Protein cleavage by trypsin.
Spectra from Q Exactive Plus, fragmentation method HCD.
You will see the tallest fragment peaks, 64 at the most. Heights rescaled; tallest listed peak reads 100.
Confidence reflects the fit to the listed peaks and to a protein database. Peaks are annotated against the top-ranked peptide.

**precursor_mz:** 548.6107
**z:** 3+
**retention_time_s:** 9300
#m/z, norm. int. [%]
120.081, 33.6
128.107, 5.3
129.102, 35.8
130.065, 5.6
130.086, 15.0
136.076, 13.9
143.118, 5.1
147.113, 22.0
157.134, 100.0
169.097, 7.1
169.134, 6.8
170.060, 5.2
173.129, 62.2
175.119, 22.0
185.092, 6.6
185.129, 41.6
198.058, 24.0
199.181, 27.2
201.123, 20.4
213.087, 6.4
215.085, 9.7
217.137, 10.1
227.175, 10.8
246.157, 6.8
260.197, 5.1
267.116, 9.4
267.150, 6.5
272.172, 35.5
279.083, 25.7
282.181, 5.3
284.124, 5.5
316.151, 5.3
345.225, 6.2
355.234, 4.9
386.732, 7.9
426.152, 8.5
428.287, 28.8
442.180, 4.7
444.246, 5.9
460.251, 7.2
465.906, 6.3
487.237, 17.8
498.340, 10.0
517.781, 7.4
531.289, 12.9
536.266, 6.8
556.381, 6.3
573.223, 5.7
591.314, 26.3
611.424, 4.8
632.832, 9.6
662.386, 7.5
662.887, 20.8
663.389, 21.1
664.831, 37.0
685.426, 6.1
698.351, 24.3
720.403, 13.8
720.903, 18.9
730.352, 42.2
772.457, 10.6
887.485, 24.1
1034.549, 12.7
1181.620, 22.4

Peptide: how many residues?
Length: 14 residues.

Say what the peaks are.
y1 +K = 147.113; y2 +L = 260.197; y4 +PA = 428.287; y5 +K = 556.381; y6 +E = 685.426; y7 +S = 772.457; y7^2 = 386.732; y8 +D = 887.485; y8^2 = 444.246; y9 +F = 1034.549; y9^2 = 517.781; y10 +F = 1181.620; y10^2 = 591.314; y11^2 +M[+15.9949] = 664.831; y12^2 +M = 730.352; y12^3 = 487.237; b2 +AL = 185.129; y1-18 = 129.102; y1-17 = 130.086; y11-64^2 = 632.832; y12-64^2 = 698.351; a2 = 157.134; int PA = 169.097; int MM[+15.9949] = 279.083; int PAL = 282.181; int MM[+15.9949]F = 426.152; int M[+15.9949]FF = 442.180; int MM[+15.9949]FF = 573.223; immonium F = 120.081

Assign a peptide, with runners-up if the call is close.
ALMM[+15.9949]FFDSEKPALK - 0.95